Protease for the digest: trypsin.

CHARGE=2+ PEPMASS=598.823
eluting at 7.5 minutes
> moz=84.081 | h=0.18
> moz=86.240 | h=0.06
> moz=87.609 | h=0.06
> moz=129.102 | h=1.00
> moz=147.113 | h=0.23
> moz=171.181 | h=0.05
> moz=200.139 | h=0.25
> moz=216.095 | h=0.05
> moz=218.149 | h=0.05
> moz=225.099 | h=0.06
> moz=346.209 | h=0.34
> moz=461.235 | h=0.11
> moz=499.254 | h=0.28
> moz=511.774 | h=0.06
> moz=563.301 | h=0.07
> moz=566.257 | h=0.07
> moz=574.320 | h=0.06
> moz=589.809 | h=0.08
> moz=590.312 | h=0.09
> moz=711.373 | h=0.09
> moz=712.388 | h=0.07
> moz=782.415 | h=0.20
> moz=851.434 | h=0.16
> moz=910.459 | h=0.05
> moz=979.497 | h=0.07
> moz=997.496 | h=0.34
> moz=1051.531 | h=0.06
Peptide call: AKSQAHIDAGAK, confident, 99%
PTMs: none
Monoisotopic mass: 1195.6309 Da
Backbone bonds with an ion: 10 of 11
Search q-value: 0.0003
Order taken from the database: A9-G10
Assigned peaks: 84.081: imm K-NH3; 129.102: y1-H2O; 147.113: y1; 200.139: b2; 216.095: int. SQ; 218.149: y2; 346.209: y4; 461.235: y5; 499.254: y10++; 563.301: y11++; 574.320: y6; 589.809: p-H2O++; 590.312: p-NH3++; 711.373: y7; 782.415: y8; 851.434: b8; 910.459: y9; 979.497: b10; 997.496: y10